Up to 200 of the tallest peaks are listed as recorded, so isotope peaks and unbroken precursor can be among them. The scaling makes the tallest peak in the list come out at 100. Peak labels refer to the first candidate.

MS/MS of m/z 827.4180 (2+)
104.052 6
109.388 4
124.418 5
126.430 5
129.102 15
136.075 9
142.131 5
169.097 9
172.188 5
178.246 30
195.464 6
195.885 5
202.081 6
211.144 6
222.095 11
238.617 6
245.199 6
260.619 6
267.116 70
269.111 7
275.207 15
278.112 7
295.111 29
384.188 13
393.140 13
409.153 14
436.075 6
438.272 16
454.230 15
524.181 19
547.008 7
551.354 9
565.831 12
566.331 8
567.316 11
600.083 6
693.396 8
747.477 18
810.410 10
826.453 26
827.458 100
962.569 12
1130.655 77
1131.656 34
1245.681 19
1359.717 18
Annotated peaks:
m/z 1130.655: y10
m/z 267.116: a2
m/z 1131.656: y10 M+1
m/z 295.111: b2
m/z 524.181: b4
m/z 1245.681: y11
m/z 747.477: y6
m/z 1359.717: y12
m/z 438.272: y3
m/z 129.102: y1-18
m/z 275.207: y2
m/z 409.153: b3
m/z 384.188: int. PATN
m/z 393.140: int. YND
m/z 962.569: y8
m/z 565.831: y10^2
m/z 136.075: Imm-Y
m/z 169.097: int. PA
m/z 551.354: y4
m/z 566.331: y10^2 M+1
m/z 278.112: int. YN
m/z 104.052: Imm-M
Best hit: MYNDPATNPVLYKK (confidence 99%)
Monoisotopic mass: 1652.8232 Da | Precursor neutral mass: 1652.821 Da

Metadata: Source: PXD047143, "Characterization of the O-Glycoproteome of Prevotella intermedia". Sample: Prevotella intermedia ATCC 25611 = DSM 20706. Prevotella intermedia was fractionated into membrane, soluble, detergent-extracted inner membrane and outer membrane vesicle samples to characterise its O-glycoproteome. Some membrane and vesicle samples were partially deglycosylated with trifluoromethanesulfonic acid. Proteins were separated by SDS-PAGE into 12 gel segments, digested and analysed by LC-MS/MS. Sample details: strain: ATCC 25611. enzyme=trypsin. Mass spectrometer: Orbitrap Fusion Lumos.